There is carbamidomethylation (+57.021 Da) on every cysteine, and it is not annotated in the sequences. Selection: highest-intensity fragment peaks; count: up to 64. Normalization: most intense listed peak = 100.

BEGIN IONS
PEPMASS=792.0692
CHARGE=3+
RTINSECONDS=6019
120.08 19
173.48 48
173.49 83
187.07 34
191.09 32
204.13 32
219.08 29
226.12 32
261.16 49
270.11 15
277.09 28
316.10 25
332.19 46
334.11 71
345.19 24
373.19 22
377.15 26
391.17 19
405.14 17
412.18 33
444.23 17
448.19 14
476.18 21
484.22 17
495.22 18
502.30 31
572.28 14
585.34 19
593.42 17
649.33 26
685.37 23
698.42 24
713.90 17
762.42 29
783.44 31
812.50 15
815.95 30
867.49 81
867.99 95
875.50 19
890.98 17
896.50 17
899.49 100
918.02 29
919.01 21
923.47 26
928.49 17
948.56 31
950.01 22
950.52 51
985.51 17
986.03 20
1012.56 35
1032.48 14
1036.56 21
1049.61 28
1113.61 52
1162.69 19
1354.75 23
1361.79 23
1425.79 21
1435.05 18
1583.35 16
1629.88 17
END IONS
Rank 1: GEM[+15.9949]AATPAGFAQLTHLLM[+15.9949]GLAGGK [0.99]
Calculated monoisotopic mass: 2373.1821 Da
Explained intensity: 66%
Protein match: Protein deacetylase HDAC6 (HDAC6, Q9UBN7)
Species: Homo sapiens
Measured neutral mass: 2373.186 Da
Stretches of unproven order: G1-E2, P7-A8, G9-F10, Q12-L13, G19-L20, G23-K24
Assignments: 120.08 (imm F) | 187.07 (b2) | 204.13 (y2) | 226.12 (int. PAG) | 261.16 (y3) | 270.11 (b3-CH4SO) | 316.10 (b3-H2O) | 332.19 (y4) | 334.11 (b3) | 373.19 (int. PAGF) | 377.15 (a4) | 391.17 (int. M[+15.9949]AAT) | 405.14 (b4) | 412.18 (b5-CH4SO) | 444.23 (int. PAGFA) | 448.19 (a5) | 476.18 (b5) | 502.30 (y6) | 572.28 (int. PAGFAQ) | 585.34 (y7-CH4SO) | 649.33 (y7) | 698.42 (y8-CH4SO) | 762.42 (y8) | 867.49 (y18-CH4SO++) | 867.99 (y18-CH4SO++ iso1) | 875.50 (y9) | 890.98 (y18-NH3++) | 899.49 (y18++) | 918.02 (y19-CH4SO++) | 948.56 (y10-CH4SO) | 950.01 (y19++) | 1012.56 (y10) | 1049.61 (y11-CH4SO) | 1113.61 (y11) | 1162.69 (y12-CH4SO) | 1354.75 (y13) | 1361.79 (y14-CH4SO) | 1425.79 (y14) | 1629.88 (y16)

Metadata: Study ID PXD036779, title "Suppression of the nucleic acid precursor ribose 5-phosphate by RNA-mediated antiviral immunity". The sample was prepared from Homo sapiens. The study asks how the antiviral kinase PKR changes host glucose metabolism, and proposes that it phosphorylates and inhibits ribose 5-phosphate isomerase A (RPIA). In this proteomics part, split-Venus-tagged RPIA was co-expressed in PKR-suppressed HEK293 cells with either wild-type PKR or kinase-dead PKR (K296R). Complexes were captured by GFP-Trap to map phosphorylated residues. GFP-Trap capture from RIPA lysates; TCEP/CAA reduction-alkylation, trypsin digestion; nanoLC on Acclaim PepMap C18 (50 cm), 98 min gradient; Orbitrap Fusion Tribrid, DDA; Byonic search for phosphosites. Experimental condition: strain: HEK293 (PKR suppressed); material: cells; time: 48 h after transfection; extract: GFP-Trap pull-down, tryptic digest. Proteins were cut into peptides with trypsin. For these measurements the instrument was Orbitrap Fusion.